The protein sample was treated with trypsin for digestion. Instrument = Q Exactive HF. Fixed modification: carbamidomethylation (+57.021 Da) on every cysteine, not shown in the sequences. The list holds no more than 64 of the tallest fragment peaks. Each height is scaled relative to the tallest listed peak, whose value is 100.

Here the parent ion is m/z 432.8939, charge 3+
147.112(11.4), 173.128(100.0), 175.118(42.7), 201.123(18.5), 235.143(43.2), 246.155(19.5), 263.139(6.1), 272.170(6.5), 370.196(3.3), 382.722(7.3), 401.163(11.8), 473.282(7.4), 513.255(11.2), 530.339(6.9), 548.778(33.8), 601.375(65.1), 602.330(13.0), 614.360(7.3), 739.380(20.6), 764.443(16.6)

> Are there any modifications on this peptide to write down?
The answer is no.

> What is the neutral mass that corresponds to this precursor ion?
Mass (neutral) 1295.660 Da, computed as (m/z − 1.00728) × 3.

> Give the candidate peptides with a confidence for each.
SIASAQHQVEAR 99%

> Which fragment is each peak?
175.118 (y1); 246.155 (y2); 602.330 (y5); 739.380 (y6); 370.196 (y6(2+)); 513.255 (y9(2+)); 548.778 (y10(2+)); 201.123 (b2); 173.128 (a2)

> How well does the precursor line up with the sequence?
The theoretical m/z is 432.8933, which gives an error of +1.3 ppm.

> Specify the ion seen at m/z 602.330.
The peak at m/z 602.330 belongs to y5, i.e. the last 5 residues (QVEAR), charge 1+.

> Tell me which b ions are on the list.
b2.